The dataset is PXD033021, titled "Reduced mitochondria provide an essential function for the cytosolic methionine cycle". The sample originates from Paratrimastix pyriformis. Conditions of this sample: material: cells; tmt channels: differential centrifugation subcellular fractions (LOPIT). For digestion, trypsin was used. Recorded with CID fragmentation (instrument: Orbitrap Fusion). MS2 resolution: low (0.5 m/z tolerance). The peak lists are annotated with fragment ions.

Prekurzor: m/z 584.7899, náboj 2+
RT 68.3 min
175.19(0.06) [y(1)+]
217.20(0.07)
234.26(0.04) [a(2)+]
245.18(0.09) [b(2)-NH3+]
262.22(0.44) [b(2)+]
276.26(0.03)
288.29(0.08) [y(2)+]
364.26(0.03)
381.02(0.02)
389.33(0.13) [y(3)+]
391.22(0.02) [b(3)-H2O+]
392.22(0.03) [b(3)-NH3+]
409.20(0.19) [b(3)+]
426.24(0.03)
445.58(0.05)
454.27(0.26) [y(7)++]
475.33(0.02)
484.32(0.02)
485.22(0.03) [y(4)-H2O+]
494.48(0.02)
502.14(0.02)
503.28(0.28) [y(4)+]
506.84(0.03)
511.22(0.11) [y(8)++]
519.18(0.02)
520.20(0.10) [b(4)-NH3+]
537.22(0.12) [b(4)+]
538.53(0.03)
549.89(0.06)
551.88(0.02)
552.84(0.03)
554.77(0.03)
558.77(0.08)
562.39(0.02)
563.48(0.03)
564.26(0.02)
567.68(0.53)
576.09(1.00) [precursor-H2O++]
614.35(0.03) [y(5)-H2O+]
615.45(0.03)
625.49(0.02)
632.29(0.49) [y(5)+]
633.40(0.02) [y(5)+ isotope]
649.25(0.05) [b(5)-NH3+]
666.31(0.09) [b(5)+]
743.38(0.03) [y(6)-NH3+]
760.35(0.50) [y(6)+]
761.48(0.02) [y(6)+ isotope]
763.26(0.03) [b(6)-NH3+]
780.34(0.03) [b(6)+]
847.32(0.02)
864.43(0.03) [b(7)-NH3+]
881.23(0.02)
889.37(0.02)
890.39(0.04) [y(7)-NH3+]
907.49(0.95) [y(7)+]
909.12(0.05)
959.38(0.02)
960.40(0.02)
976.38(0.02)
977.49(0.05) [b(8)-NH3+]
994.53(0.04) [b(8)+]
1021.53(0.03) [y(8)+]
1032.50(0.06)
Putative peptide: FNFQENTIR - almost certain
Mods: none | Chemical formula: C52H77N15O16 | Precursor mass error: -1.7 ppm | Matched intensity: 79% | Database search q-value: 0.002 | Source protein: 40S ribosomal protein S3 (PAPYR_4798, A0ABQ8ULE9) | Taxon: Paratrimastix pyriformis | Measured neutral mass: 1167.565 Da | Residues whose order the peaks leave open: none